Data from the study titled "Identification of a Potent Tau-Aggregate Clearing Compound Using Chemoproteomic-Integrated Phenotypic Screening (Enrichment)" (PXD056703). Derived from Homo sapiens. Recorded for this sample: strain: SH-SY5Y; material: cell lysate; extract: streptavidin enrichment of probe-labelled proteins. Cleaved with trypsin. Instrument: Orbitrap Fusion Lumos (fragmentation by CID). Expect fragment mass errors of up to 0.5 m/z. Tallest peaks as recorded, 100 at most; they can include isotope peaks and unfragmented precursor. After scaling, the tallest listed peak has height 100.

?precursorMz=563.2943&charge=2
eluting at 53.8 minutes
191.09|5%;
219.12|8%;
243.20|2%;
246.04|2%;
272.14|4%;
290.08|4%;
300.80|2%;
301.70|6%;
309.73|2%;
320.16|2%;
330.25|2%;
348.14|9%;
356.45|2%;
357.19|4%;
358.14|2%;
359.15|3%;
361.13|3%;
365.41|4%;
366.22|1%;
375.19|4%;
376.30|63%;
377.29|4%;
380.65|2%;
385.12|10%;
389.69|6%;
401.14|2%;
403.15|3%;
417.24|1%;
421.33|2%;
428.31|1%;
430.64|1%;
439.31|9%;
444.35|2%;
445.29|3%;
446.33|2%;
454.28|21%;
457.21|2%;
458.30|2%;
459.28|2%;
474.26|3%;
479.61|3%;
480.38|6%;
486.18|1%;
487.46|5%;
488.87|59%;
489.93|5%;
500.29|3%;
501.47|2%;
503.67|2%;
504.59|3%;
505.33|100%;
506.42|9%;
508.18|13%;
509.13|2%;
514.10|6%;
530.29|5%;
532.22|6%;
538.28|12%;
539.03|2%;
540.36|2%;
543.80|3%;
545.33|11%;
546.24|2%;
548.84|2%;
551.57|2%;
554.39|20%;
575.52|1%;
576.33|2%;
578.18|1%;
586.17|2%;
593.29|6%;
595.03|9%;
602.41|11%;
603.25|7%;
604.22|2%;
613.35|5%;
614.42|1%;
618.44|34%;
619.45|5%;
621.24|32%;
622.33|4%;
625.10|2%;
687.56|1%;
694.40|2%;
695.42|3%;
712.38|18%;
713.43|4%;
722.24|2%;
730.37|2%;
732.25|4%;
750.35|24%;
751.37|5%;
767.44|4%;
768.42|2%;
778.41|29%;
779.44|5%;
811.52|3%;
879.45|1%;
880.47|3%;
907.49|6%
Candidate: FAEC[Carbamidomethyl]LEK[TMT6plex]
Assignment confidence: 99%
Other candidates: nothing close
PTMs: carbamidomethylation on C4 and a TMT 6/10/11-plex tag on K7 | Chemical formula: C47[13C]4H81N10[15N]O15S | Precursor error: +0.1 ppm | Share of listed intensity explained: 55% | Protein match: Serine/arginine repetitive matrix protein 1 (SRRM1, Q8IYB3) | Residues: 30-36 | Taxon: Homo sapiens | Measured neutral mass: 1124.574 Da
Fragment matches:
- 191.09: a2
- 219.12: b2
- 320.16: a3
- 348.14: b3
- 376.30: y1
- 377.29: y1 isotope
- 454.28: y5 2+
- 505.33: y2
- 506.42: y2 isotope
- 508.18: b4
- 509.13: b4 isotope
- 554.39: precursor-H2O 2+
- 593.29: a5
- 618.44: y3
- 619.45: y3 isotope
- 621.24: b5
- 622.33: b5 isotope
- 732.25: b6-H2O
- 750.35: b6
- 751.37: b6 isotope
- 778.41: y4
- 779.44: y4 isotope
- 907.49: y5